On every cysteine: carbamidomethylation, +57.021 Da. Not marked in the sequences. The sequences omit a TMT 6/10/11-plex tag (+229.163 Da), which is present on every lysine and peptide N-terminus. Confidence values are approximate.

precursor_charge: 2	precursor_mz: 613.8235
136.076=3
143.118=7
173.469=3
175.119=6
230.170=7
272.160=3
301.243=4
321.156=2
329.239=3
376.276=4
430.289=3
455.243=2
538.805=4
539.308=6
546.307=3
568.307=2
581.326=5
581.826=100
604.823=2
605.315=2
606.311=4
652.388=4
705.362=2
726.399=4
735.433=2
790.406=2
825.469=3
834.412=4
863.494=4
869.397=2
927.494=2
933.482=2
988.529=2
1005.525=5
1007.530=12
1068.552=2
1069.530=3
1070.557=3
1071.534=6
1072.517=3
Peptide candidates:
#1 VEM(+15.99)ANVYR	90%
Modified residues: oxidation on M3
Chemical formula: C50[13C]4H88N13[15N]O16S
Cleavages seen: 4 of 7
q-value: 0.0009
Protein match: AAA+ ATPase domain-containing protein (CHLRE_17g747247v5, A0A2K3CS49)
Location: 1072-1079
Organism: Chlamydomonas reinhardtii
Precursor neutral mass: 1225.632 Da
Fragment annotation:
136.076=3 <imm Y>
143.118=7 <n/a>
173.469=3 <n/a>
175.119=6 <y1>
230.170=7 <intact tag>
272.160=3 <n/a>
301.243=4 <a1>
321.156=2 <y2-NH3>
329.239=3 <b1>
376.276=4 <n/a>
430.289=3 <a2>
455.243=2 <n/a>
538.805=4 <n/a>
539.308=6 <n/a>
546.307=3 <n/a>
568.307=2 <n/a>
581.326=5 <n/a>
581.826=100 <precursor-CH4SO++>
604.823=2 <precursor-H2O++>
605.315=2 <b3>
606.311=4 <n/a>
652.388=4 <n/a>
705.362=2 <n/a>
726.399=4 <b5-CH4SO>
735.433=2 <n/a>
790.406=2 <b5>
825.469=3 <b6-CH4SO>
834.412=4 <y7-CH4SO>
863.494=4 <n/a>
869.397=2 <n/a>
927.494=2 <n/a>
933.482=2 <n/a>
988.529=2 <b7-CH4SO>
1005.525=5 <n/a>
1007.530=12 <n/a>
1068.552=2 <n/a>
1069.530=3 <n/a>
1070.557=3 <n/a>
1071.534=6 <n/a>
1072.517=3 <n/a>

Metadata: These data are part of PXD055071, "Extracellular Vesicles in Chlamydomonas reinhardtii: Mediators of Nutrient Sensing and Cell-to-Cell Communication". The material is from Chlamydomonas reinhardtii. The study examines extracellular vesicles released by the green microalga Chlamydomonas reinhardtii at different growth stages and under nitrogen depletion. EV proteomes were compared across logarithmic growth, nitrogen depletion and plateau (stationary) stage cultures, each in triplicate. The sample: material: extracellular vesicles from culture medium. The proteins had been digested by trypsin. Instrument: Orbitrap Fusion; fragmentation: HCD.